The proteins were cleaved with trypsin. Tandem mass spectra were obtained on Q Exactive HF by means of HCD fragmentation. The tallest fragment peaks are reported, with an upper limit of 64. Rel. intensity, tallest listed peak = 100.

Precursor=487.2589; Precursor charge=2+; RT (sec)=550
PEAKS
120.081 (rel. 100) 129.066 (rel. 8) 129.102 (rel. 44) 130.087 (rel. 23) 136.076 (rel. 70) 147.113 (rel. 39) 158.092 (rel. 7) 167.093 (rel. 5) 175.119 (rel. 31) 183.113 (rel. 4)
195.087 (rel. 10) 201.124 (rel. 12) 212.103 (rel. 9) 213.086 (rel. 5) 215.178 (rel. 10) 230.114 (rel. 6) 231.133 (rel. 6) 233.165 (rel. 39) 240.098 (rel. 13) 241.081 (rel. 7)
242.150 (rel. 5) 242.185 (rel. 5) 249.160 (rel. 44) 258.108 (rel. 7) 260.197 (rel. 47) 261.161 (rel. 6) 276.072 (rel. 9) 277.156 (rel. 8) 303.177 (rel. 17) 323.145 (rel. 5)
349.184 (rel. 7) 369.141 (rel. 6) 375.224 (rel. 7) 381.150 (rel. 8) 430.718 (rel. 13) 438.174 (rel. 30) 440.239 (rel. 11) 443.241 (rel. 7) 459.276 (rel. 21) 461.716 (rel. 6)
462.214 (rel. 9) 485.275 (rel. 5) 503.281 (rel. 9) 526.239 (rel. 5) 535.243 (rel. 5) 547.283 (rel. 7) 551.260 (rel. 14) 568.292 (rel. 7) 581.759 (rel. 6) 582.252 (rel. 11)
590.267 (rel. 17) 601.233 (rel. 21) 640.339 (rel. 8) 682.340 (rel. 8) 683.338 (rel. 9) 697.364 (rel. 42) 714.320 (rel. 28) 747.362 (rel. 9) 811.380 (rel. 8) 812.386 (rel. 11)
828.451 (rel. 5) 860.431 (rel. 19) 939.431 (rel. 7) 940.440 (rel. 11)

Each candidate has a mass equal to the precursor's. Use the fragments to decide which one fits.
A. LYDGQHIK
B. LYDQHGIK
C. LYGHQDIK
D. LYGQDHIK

Option: C; peptide: LYGHQDIK. Matched b and y ions by option: 8 for A, 8 for B, 11 for C and 9 for D.

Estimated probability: 99%
Annotated peaks: 129.10 = y1-H2O | 130.09 = y1-NH3 | 136.08 = Y immonium | 147.11 = y1 | 242.19 = y2-H2O | 249.16 = a2 | 260.20 = y2 | 277.16 = b2 | 323.15 = GHQ internal | 349.18 = y6^2+ | 375.22 = y3 | 381.15 = HQD internal | 430.72 = y7^2+ | 438.17 = GHQD internal | 485.28 = y4-H2O | 503.28 = y4 | 640.34 = y5 | 697.36 = y6 | 714.32 = b6 | 860.43 = y7
Probable second peptide in the scan: FLQEQENQHQR/3 at m/z 486.23, with 175.12 = y1 | 261.16 = b2 | 303.18 = y2 | 440.24 = y3 | 568.29 = y4 | 682.34 = y5 | 811.38 = y6